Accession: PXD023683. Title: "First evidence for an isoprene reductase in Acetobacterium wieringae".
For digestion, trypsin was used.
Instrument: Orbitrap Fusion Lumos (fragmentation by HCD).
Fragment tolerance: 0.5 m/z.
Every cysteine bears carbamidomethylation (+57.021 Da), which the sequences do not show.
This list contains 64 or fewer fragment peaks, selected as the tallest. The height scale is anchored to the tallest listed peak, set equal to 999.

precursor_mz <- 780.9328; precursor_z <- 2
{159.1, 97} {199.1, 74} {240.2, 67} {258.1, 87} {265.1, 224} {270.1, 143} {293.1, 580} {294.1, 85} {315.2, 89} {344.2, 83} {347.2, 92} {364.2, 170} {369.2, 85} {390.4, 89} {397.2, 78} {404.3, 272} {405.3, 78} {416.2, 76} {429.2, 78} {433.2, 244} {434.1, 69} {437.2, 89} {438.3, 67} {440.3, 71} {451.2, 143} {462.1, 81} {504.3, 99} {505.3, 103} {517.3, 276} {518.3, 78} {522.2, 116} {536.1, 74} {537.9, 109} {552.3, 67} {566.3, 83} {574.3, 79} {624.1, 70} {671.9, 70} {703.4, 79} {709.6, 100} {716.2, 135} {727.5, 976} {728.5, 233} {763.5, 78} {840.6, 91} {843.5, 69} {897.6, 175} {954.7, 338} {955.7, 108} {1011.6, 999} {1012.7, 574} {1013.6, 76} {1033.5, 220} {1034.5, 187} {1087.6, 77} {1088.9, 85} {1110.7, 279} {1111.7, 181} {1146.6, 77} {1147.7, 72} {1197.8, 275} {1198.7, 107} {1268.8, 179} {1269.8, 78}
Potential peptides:
1. YEASVGGGIPIIGSLK | 0.99
Mods: none | Formula: C71H117N17O22 | Mass error: -3.1 ppm | Share of listed intensity explained: 68% | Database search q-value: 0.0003 | Observed mass: 1559.851 Da
Marked peaks: y3 347.2, y4 404.3, y5 517.3, y7 727.5, y8 840.6, y9 897.6, y10 954.7, y11 1011.6, y12 1110.7, y13 1197.8, y14 1268.8, b2 293.1, b3 364.2, b4 451.2, y9-H2O 2+ 440.3, b4-H2O 433.2, b8-H2O 703.4, a2 265.1, a5 522.2, y4 isotope 405.3, b4-H2O isotope 434.1, y5 isotope 518.3, y7 isotope 728.5, y10 isotope 955.7, y11 isotope 1012.7, y12 isotope 1111.7, y13 isotope 1198.7, y14 isotope 1269.8